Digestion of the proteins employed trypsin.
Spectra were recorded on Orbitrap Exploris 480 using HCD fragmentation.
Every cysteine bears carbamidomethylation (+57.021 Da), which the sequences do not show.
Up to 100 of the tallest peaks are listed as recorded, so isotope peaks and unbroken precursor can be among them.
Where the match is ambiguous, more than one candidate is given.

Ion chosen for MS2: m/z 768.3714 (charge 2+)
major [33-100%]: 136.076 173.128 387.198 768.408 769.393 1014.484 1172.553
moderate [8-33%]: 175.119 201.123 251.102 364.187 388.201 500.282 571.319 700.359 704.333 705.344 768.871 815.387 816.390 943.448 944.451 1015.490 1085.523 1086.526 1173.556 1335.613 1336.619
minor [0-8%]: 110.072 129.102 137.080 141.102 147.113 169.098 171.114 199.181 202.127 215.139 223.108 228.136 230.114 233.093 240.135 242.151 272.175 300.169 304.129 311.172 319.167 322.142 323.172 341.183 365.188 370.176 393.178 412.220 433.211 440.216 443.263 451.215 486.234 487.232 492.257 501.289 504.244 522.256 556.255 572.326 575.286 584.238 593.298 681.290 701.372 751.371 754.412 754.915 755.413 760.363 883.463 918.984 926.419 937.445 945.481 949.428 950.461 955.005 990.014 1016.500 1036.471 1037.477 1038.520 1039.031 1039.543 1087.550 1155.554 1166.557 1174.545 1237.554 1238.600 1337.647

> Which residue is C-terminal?
Arginine (R).

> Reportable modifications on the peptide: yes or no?
The answer is no.

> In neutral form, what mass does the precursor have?
The value is 1534.728 Da, the product of (m/z − 1.00728) and 2.

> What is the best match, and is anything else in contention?
SLYSAAQDEAIPDR
Confidence: 99%
Also possible: none

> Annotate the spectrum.
y3 at 387.198, imm Y at 136.076, y9 at 1014.484, a2 at 173.128, y11 at 1172.553, y8 at 943.448, y11 iso1 at 1173.556, b2 at 201.123, y9 iso1 at 1015.490, y7 at 815.387, y10 at 1085.523, y3 iso1 at 388.201, y1 at 175.119, y10 iso1 at 1086.526, y12 at 1335.613, y8 iso1 at 944.451, y6 at 700.359, y12 iso1 at 1336.619, b3 at 364.187, y4 at 500.282, y5 at 571.319, y7 iso1 at 816.390, internal YS at 251.102, b5-H2O at 504.244, internal YSA-H2O at 304.129, y8-NH3 at 926.419, b4 at 451.215, y9 iso2 at 1016.500, imm Y iso1 at 137.080, y3-NH3 at 370.176, b4-H2O at 433.211, b6 at 593.298, internal YS-H2O at 233.093, b6-H2O at 575.286, b5 at 522.256, internal YS-CO at 223.108, y4 iso1 at 501.289, internal YSA at 322.142, b2 iso1 at 202.127, b3 iso1 at 365.188, internal YSAA at 393.178, internal SAA at 230.114, y5 iso1 at 572.326

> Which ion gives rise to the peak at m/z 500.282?
mz=500.282; ion=y4; description=the last 4 residues (IPDR), charge 1+

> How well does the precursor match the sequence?
Taking 768.3705 as the calculated m/z, the error equals +1.2 ppm.